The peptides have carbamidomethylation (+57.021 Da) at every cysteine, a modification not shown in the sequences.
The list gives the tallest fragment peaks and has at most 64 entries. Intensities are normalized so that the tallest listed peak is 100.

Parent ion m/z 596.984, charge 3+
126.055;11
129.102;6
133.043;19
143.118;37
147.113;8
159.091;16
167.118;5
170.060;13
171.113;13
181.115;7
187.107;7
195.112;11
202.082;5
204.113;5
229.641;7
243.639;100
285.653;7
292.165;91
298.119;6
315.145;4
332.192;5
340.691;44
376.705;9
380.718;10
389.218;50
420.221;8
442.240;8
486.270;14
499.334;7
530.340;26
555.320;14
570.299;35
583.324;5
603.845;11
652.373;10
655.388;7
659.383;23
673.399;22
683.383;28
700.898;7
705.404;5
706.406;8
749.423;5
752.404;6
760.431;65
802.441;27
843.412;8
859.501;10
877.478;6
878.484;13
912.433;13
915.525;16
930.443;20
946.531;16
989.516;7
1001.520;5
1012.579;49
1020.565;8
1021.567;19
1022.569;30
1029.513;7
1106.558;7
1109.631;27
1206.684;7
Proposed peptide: (+43.01)-RLEQLCSVTEGARVK (55%)
Observed mass: 1787.930 Da
Peaks accounted for: y7 (760.43), b4 (570.30), b5 (683.38), y5 (530.34), y6 (659.38), b7 (930.44), imm. C(cam) (133.04), y9 (946.53), b7-H2O (912.43), y8 (859.50), y7 2+ (380.72), b6 (843.41), b3 (442.24), y1 (147.11), a5 (655.39), b8 (1029.51), b4 2+ (285.65), y10 (1106.56), y1-H2O (129.10), a8 (1001.52)

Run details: Sample from Trichoplusia ni. Digest: trypsin. Acquired on Orbitrap Exploris 480 with HCD.